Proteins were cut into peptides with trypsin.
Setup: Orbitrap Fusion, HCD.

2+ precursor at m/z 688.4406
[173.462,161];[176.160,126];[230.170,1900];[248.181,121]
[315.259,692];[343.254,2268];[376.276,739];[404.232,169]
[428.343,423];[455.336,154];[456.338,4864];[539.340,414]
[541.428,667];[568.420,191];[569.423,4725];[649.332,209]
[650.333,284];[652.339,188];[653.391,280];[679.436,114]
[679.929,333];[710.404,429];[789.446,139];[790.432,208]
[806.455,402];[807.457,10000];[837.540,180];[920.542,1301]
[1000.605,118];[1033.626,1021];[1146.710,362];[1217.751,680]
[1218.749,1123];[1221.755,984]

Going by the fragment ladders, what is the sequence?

Precursor m/z 688.4406 at 2+ works out to 1374.867 Da neutral mass.

y ladder from the C-terminus, baseline water + proton = 19.018:
y1 376.276: +357.258 = K(+229.16)
y2 539.340: +163.064 = Y
y4 710.404: +171.064 = a mass that would fit G + N
y5 807.457: +97.053 = P
y6 920.542: +113.085 = L/I
y7 1033.626: +113.084 = L/I
Last y ion to MH+: 342.25 = L/I with the terminal +229.16

b ladder (N-terminus first), start = proton (1.007):
b1 343.254: +342.247 = L/I with the terminal +229.16
b2 456.338: +113.084 = L/I
b3 569.423: +113.085 = L/I
b? 837.540: +268.117 = a mass that would fit H + M
b? 1000.605: +163.065 = Y
Mass difference, last b ion to MH+ minus H2O: 357.26 = K(+229.16)

Combined: [TMT6plex]-LLLP[gap 171.064]YK[TMT6plex]. These steps give only the mass of each gap. Read L as L or I.

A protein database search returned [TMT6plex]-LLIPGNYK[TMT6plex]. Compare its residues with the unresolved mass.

171.064 = GN (calculated 171.064)
Its calculated mass is 1374.864 Da, and the precursor gives 1374.867.

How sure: very strong
Ions assigned:
  230.170 intact tag
  315.259 a1
  343.254 b1
  376.276 y1
  404.232 y5^2+
  428.343 a2
  456.338 b2
  539.340 y2
  541.428 a3
  569.423 b3
  679.436 precursor-H2O^2+
  679.929 precursor-NH3^2+
  710.404 y4
  790.432 y5-NH3
  807.457 y5
  837.540 b6
  920.542 y6
  1000.605 b7
  1033.626 y7